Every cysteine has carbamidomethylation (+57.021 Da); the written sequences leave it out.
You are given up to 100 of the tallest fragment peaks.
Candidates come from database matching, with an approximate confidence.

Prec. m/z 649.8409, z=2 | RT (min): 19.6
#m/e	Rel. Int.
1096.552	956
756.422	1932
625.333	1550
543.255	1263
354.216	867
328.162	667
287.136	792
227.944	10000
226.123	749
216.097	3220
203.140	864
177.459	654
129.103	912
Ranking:
1. SQAQQPQKEAAL - 0.85
Modifications: none; Elemental formula: C54H91N17O20; Calculated monoisotopic mass: 1297.6626 Da; Share of listed intensity explained: 50%; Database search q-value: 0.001; Neutral mass: 1297.667 Da; Order not shown by the fragments: S1-Q2, P6-A10, A11-L12
Fragment ions:
203.140,y2+
216.097,b2+
287.136,b3+
328.162,int QAQ
354.216,int PQK
543.255,b5+
625.333,int PQKEAA
756.422,y7+
1096.552,b10+

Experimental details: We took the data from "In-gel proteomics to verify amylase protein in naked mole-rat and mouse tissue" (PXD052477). The study's record names Mus musculus and Heterocephalus glaber. Conditions of this sample: extract: in-gel tryptic digest. Cleaved with trypsin. Acquired on Orbitrap Exploris 480 with HCD.